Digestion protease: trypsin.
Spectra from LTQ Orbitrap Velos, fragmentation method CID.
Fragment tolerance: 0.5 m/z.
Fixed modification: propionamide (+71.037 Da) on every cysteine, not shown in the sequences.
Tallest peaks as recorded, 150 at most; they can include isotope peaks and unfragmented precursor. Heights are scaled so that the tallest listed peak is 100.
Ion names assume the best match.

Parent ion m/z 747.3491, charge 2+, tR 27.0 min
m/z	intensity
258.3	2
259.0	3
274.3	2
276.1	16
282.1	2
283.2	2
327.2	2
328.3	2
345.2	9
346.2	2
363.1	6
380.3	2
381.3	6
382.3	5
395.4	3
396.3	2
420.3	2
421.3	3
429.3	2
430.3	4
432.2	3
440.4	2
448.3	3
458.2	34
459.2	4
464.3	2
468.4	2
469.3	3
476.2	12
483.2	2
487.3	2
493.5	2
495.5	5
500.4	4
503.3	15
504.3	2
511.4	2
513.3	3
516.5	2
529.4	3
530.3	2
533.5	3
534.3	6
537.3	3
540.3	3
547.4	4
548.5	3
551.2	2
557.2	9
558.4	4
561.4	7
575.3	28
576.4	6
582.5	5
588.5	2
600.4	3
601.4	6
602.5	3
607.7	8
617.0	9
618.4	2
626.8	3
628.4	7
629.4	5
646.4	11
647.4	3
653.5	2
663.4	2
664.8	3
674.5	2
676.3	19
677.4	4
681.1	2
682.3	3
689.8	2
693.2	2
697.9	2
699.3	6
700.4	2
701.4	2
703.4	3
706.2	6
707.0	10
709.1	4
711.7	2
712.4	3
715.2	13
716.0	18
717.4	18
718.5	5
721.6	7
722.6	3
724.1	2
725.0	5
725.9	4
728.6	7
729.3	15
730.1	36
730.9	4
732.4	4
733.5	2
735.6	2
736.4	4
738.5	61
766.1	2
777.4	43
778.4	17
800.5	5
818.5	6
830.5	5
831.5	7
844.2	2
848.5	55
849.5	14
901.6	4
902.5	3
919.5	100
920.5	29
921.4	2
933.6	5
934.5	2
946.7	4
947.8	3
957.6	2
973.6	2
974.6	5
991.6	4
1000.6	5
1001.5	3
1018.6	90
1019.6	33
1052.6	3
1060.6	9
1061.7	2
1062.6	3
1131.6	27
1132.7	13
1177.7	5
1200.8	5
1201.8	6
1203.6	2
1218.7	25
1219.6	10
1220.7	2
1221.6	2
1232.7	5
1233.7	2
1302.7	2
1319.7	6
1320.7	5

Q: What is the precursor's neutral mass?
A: (m/z − 1.00728) × 2 = 1492.684 Da.

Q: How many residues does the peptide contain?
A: It has 14 residues.

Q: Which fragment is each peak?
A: 432.2: y4 | 561.4: y5 | 676.3: y6 | 777.4: y7 | 848.5: y8 | 919.5: y9 | 1018.6: y10 | 1131.6: y11 | 1218.7: y12 | 276.1: b2 | 363.1: b3 | 476.2: b4 | 575.3: b5 | 646.4: b6 | 717.4: b7 | 818.5: b8 | 1319.7: b13 | 259.0: b2-NH3 | 345.2: b3-H2O | 458.2: b4-H2O | 628.4: b6-H2O | 800.5: b8-H2O | 448.3: a4 | 547.4: a5 | 557.2: b5-H2O or y11-H2O++ | 738.5: p-H2O++ | 576.4: b5 iso1 | 647.4: b6 iso1 | 677.4: y6 iso1 | 718.5: b7 iso1 | 778.4: y7 iso1 | 849.5: y8 iso1 | 920.5: y9 iso1 | 1019.6: y10 iso1 | 1132.7: y11 iso1 | 1219.6: y12 iso1 | 1320.7: b13 iso1

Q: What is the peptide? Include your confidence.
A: M(ox)QSIVAATDEDAAR
Confidence: high

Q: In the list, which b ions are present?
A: b2, b3, b4, b5, b6, b7, b8 and b13.

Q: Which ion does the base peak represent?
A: Ion: y9. m/z: 919.5. Corresponds to the last 9 residues (AATDEDAAR), charge 1+.